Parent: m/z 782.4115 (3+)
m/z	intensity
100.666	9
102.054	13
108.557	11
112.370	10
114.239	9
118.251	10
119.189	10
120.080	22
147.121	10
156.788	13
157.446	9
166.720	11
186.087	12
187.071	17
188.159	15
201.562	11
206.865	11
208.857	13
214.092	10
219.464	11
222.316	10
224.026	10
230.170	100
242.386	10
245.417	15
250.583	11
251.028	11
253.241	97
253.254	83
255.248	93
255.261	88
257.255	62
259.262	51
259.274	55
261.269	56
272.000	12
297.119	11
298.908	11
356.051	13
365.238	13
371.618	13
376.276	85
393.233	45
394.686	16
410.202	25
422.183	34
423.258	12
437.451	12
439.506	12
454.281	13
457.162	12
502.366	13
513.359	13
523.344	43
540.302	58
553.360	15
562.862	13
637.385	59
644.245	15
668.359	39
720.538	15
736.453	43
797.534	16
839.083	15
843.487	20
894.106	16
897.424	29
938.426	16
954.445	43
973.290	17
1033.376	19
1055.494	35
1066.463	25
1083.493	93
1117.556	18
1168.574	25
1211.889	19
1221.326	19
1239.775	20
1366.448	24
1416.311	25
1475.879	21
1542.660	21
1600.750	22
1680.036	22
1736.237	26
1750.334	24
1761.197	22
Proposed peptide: [+229.1629]-YFQDNGELADNLVNFK[+229.1629]
Posterior probability: 0.99
Other contenders: nothing close
PTMs: a TMT 6/10/11-plex tag on the N-terminus and a TMT 6/10/11-plex tag on K16; Chemical formula: C101[13C]8H163N23[15N]2O32; Precursor mass error: +0.9 ppm; Intensity explained: 32%; Bond coverage: 10 of 15; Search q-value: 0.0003; Protein match: Metabotropic glutamate receptor 2/3 (MGAL_10B023815, A0A8B6FUF6); Position in protein: 438-453; Neutral mass: 2344.213 Da; Order not fixed by the main ion series: D4-N5, L8-L12
Matched peaks:
- 230.170: whole tag
- 1083.493: b7
- 376.276: y1
- 637.385: y3
- 540.302: b2
- 393.233: b1
- 954.445: b6
- 736.453: y4
- 523.344: y2
- 668.359: b3
- 1055.494: a7
- 897.424: b5
- 1066.463: b7-17
- 120.080: immonium F
- 102.054: immonium E
- 365.238: a1

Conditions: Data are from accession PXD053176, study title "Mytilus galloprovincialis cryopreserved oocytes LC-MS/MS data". The sample was prepared from Mytilus galloprovincialis. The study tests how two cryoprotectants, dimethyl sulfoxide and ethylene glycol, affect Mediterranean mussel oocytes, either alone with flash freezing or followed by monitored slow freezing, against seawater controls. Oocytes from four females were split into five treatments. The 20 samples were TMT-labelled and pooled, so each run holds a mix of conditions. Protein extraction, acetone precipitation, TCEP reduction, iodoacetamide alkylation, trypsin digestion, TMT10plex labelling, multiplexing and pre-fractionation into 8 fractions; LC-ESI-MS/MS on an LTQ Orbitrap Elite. Sample conditions: material: oocytes; multiplexed conditions: seawater control, DMSO 1.5 M, ethylene glycol 1.5 M, each cryoprotectant with flash freezing or monitored slow freezing; fraction: 4. The digestion used trypsin. Note that the instrument was LTQ Orbitrap Elite.